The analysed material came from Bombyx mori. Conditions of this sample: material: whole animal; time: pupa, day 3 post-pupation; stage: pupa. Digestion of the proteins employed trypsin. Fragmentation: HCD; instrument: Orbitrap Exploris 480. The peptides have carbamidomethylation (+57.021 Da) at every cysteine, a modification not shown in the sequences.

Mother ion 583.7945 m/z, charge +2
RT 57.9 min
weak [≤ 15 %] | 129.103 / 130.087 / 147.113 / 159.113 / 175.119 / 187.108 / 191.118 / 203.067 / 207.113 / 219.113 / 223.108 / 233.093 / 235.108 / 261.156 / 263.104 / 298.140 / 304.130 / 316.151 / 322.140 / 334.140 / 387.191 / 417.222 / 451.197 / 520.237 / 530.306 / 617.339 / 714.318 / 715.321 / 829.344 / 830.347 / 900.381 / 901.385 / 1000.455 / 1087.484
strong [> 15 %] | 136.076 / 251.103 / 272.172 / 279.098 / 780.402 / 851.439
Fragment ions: [(175.12, "y(1) +R"), (417.22, "y(3) +NQ"), (530.31, "y(4) +L"), (617.34, "y(5) +S"), (780.40, "y(6) +Y"), (851.44, "y(7) +A"), (203.07, "b(2) +DS"), (316.15, "b(3) +L"), (387.19, "b(4) +A"), (298.14, "b(3)-H2O"), (207.11, "internal-AY-CO"), (223.11, "internal-YS-CO"), (233.09, "internal-YS-H2O"), (235.11, "internal-AY"), (251.10, "internal-YS"), (304.13, "internal-AYS-H2O"), (322.14, "internal-AYS"), (136.08, "imm. Y")]
Top candidate: DSLAYSLNQR, 0.99
PTMs: none
Molecular formula: C49H79N15O18
Calculated mass: 1165.5728 Da
Precursor mass error: +1.5 ppm
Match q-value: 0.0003
Taxon: Bombyx mori
Measured neutral mass: 1165.574 Da
Likely interfering peptide: YDFAYSVADGHSGDNK [z=3] - y(1) 147.11, y(2) 261.16, b(2) 279.10, y(5) 520.24, y(7) 714.32, y(8) 829.34, y(9) 900.38